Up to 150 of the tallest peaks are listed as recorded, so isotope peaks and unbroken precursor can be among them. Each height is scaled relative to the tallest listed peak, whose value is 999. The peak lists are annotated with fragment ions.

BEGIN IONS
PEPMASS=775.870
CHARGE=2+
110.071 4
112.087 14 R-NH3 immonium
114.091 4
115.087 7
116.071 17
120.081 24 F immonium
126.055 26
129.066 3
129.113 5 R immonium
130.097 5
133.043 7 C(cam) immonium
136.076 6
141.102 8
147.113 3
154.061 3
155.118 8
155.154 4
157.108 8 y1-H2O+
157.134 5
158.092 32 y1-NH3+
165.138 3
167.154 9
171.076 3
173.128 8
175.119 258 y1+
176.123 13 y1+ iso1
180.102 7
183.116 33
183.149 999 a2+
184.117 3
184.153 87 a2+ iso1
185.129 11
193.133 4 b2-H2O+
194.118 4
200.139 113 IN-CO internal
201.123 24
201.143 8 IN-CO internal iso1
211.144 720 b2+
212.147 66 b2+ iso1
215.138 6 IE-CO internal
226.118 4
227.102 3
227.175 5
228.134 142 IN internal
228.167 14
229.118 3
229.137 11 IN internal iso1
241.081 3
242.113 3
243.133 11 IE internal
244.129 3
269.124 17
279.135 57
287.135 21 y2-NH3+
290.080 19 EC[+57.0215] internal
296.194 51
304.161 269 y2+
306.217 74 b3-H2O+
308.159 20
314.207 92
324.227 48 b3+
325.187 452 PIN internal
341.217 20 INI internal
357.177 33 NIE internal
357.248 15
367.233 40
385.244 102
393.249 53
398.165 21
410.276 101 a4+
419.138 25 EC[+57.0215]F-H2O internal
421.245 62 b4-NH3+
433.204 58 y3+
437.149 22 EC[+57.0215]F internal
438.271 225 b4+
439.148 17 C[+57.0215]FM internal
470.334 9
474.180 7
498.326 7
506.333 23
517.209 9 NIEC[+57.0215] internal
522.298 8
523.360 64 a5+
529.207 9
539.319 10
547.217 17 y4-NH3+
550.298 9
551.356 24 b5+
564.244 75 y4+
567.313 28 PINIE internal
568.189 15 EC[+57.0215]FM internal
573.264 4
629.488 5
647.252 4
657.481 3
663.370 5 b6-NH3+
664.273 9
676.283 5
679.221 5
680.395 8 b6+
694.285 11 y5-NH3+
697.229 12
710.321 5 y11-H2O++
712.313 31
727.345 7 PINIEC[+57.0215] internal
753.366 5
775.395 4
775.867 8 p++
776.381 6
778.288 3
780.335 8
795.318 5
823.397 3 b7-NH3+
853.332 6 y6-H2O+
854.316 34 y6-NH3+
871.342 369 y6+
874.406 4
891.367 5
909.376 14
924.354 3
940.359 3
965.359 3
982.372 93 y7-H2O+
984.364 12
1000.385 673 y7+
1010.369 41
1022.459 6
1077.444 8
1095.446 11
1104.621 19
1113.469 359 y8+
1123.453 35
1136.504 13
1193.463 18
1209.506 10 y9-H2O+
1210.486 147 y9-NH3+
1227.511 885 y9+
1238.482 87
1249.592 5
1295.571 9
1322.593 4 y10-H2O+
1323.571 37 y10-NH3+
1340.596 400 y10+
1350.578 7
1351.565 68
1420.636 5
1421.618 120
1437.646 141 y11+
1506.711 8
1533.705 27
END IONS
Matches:
#1 LPINIEC[+57.0215]FMEER: high, 99%
Modifications: carbamidomethylation on C7 | Explained intensity: 84% | Cleavages seen: 10 of 11 | Stretches of unproven order: C7-F8

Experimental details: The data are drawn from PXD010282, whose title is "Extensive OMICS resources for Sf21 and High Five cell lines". The study's record names Spodoptera frugiperda and Trichoplusia ni. The sample: strain: Sf21; material: cells; extract: tryptic peptides, high pH reversed-phase prefractionated; method: MaxQuant Andromeda peak list, HCD FTMS. Digestion: trypsin. The software merged each recognised isotope cluster into one peak at charge 1.